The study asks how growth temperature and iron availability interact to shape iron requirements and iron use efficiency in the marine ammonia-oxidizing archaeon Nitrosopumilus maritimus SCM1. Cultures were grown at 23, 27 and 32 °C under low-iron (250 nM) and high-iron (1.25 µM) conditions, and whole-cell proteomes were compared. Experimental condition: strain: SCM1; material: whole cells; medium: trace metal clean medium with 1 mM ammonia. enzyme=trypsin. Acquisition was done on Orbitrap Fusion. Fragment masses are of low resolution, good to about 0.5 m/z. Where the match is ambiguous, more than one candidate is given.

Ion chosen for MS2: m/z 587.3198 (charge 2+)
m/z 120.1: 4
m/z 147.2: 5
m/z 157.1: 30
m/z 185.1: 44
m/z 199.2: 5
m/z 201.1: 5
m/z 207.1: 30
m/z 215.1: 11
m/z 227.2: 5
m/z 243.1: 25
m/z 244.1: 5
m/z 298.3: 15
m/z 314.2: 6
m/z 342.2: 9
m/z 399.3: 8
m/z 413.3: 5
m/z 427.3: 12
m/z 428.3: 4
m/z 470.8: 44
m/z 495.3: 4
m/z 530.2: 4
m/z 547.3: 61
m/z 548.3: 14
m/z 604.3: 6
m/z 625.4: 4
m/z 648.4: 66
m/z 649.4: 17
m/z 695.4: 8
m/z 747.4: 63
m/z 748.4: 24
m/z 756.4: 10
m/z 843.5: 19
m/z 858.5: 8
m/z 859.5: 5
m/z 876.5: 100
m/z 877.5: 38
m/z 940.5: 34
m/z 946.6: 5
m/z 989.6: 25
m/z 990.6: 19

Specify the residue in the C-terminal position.
Arginine [R].

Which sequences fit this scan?
1. ALIEVTPSGMR (prob. 0.99)

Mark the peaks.
157.1 [a2 or y1-H2O], 185.1 [b2], 298.3 [b3], 399.3 [a4], 427.3 [b4], 428.3 [b4+i], 495.3 [y9(2+)], 530.2 [y5-NH3], 547.3 [y5], 548.3 [y5+i], 648.4 [y6], 649.4 [y6+i], 747.4 [y7], 748.4 [y7+i], 858.5 [y8-H2O], 876.5 [y8], 877.5 [y8+i], 989.6 [y9], 990.6 [y9+i]

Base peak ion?
m/z 876.5 is y8: the last 8 residues (EVTPSGMR), charge 1+.

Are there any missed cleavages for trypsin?
No.

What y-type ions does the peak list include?
y5, y6, y7, y8 and y9.